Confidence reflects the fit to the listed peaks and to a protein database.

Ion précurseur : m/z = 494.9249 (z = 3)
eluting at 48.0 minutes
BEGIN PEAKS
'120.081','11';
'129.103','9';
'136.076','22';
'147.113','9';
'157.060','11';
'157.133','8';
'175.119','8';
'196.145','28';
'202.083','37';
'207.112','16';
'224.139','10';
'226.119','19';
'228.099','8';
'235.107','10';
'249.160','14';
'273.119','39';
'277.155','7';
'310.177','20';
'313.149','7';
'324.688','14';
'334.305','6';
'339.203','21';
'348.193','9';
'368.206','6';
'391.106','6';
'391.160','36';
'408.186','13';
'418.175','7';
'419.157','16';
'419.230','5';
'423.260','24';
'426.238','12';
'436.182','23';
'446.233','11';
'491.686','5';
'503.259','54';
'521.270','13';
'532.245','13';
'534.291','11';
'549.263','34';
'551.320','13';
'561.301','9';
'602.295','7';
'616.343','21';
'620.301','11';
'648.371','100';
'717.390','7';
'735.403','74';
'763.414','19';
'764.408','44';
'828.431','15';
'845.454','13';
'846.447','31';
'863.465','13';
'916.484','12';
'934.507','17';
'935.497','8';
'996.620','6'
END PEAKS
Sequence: SNAYLAQSPQLYK 0.99
Elemental formula: C67H103N17O21
Precursor mass error: +1.0 ppm
Share of listed intensity explained: 69%
Protein match: Aspartate--tRNA ligase, cytoplasmic (Dars1, P15178)
Protein's organism: Rattus norvegicus
Order not shown by the fragments: S1-N2
Fragment ions:
ion	m/z
y1	147.113
y2	310.177
y3	423.260
y4	551.320
y5	648.371
y5(2+)	324.688
y6	735.403
y6(2+)	368.206
y7	863.465
y8	934.507
b2	202.083
b3	273.119
b4	436.182
b5	549.263
b6	620.301
y1-18	129.103
y4-17	534.291
y6-18	717.390
y7-18	845.454
y7-17	846.447
y8-18	916.484
b4-18	418.175
b4-17	419.157
b5-17	532.245
b6-18	602.295
a4	408.186
a5	521.270
AY-28 internal	207.112
PQ internal	226.119
AY internal	235.107
YL-28 internal	249.160
YL internal	277.155
QSP internal	313.149
PQL internal	339.203
AYL internal	348.193
AYLA internal	419.230
SPQL internal	426.238
imm(Y)	136.076

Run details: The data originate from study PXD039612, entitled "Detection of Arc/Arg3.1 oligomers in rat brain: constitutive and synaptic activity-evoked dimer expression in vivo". The sample was prepared from Rattus norvegicus. The digesting enzyme was trypsin. Peptides were fragmented with HCD and the spectra were recorded on Orbitrap Exploris 480.